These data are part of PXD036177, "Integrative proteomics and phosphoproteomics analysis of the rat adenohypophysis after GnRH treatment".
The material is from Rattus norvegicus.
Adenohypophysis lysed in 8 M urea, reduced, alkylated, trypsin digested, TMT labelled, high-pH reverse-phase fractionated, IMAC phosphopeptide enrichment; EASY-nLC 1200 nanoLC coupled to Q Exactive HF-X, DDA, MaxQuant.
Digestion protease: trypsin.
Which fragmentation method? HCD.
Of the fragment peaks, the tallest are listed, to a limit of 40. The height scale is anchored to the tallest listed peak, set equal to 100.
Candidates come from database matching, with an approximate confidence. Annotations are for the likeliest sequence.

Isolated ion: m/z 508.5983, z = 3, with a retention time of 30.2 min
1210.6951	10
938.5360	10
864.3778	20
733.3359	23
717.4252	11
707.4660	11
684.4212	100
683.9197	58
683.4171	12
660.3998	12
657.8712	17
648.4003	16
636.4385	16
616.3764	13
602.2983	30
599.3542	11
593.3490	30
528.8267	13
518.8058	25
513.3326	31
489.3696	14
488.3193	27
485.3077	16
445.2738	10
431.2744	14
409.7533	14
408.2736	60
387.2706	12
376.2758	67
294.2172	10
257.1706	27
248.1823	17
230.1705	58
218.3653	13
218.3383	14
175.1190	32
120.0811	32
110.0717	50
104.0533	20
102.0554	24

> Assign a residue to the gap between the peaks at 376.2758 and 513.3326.
The distance between the peaks is 137.0568, which fits the residue mass of histidine (H), 137.0589.

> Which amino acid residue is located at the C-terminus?
Lysine [K].

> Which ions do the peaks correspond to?
y1 +K[TMT6plex] (376.2758); y2 +H (513.3326); y2^2+ (257.1706); y3 +F (660.3998); b3 +[TMT6plex]-QED (602.2983); b4 +M (733.3359); b5 +M (864.3778); imm E (102.0554); imm M (104.0533); imm H (110.0717); imm F (120.0811); whole tag (230.1705)

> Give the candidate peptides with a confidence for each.
1. [TMT6plex]-QEDMMFHK[TMT6plex], confident

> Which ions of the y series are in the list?
y1, y2 and y3.

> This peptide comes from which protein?
Adenylate cyclase type 5 (Adcy5, Q04400), residues 453 to 460.